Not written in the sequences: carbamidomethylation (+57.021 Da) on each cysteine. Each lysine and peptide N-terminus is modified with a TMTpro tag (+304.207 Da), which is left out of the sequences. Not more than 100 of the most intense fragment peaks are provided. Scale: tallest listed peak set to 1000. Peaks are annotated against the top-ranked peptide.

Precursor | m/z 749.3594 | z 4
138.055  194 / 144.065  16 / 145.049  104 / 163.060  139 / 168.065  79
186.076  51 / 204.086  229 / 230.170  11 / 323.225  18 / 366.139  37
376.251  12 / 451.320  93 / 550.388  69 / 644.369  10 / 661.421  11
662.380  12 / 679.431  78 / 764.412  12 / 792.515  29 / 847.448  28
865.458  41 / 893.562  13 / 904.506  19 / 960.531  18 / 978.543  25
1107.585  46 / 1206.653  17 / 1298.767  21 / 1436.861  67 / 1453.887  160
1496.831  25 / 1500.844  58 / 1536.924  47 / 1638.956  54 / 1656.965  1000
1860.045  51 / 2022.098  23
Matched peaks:
451.32  y1+
550.39  y2+
679.43  y3+
792.52  y4+
893.56  y5+
376.25  b1+
662.38  b4+
904.51  b6+
661.42  y3-H2O+
644.37  b4-H2O+
138.06  HexNAc fragment
144.07  HexNAc fragment
168.07  HexNAc-2H2O
186.08  HexNAc-H2O
204.09  HexNAc
366.14  HexHexNAc
1453.89  Y0+
1656.97  Y1+
1860.05  Y2+
2022.10  Y3+
Call: AN(HexNAc2Hex7)ATIEVK - 0.90
Mods: an N-glycan of composition HexNAc2Hex7 on N2
Molecular formula: C110[13C]14H210N14[15N]4O64
Theoretical neutral mass: 2993.4082 Da
Precursor mass error: +0.1 ppm
Intensity explained: 75%
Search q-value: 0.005
Protein's organism: Rattus norvegicus
Observed mass: 2993.408 Da
Residues the ladder does not order: N2-A3

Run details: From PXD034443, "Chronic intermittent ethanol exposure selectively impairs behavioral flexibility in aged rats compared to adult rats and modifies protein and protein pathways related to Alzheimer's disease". This one is from Rattus norvegicus. Sample conditions: material: hippocampus; time: young adult (8 weeks old at start); tmt mix: ethanol gavage and water gavage rats; fraction: 23. The digest was prepared with trypsin. The instrument used was Q Exactive HF.